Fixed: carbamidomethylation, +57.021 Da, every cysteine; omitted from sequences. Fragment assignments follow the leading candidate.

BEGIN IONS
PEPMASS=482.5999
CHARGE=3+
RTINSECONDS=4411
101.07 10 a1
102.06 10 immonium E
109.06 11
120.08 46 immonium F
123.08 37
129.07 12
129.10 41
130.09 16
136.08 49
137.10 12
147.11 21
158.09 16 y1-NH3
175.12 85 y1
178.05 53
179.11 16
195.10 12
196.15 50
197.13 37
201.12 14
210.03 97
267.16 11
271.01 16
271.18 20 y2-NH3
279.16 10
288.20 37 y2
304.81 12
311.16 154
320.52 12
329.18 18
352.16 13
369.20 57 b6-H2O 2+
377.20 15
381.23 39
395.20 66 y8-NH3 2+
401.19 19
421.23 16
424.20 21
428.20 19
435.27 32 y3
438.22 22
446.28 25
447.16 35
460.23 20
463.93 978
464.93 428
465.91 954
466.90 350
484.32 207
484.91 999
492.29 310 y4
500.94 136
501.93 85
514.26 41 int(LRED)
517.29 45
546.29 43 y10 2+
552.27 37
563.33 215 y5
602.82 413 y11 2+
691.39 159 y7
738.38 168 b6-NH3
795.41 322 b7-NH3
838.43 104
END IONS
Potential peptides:
1. QILREDGAAGFLR (confident)
Modified residues: none
Mass error: -0.5 ppm
Matched intensity: 28%
Cleavages seen: 8 of 12
Protein: Mitochondrial carrier protein (CHLRE_02g092050v5, A0A2K3E177)
Location: 323-335
Species: Chlamydomonas reinhardtii
Neutral mass: 1444.778 Da
Residues whose order the peaks leave open: Q1-I2, R4-D6, G7-A8

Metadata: The sample is from Chlamydomonas reinhardtii. Sample details: material: isolated lipid droplets; treatment: nitrogen starvation; genotype: wild type. The proteins underwent trypsin digestion. Mass spectrometer: Q Exactive HF.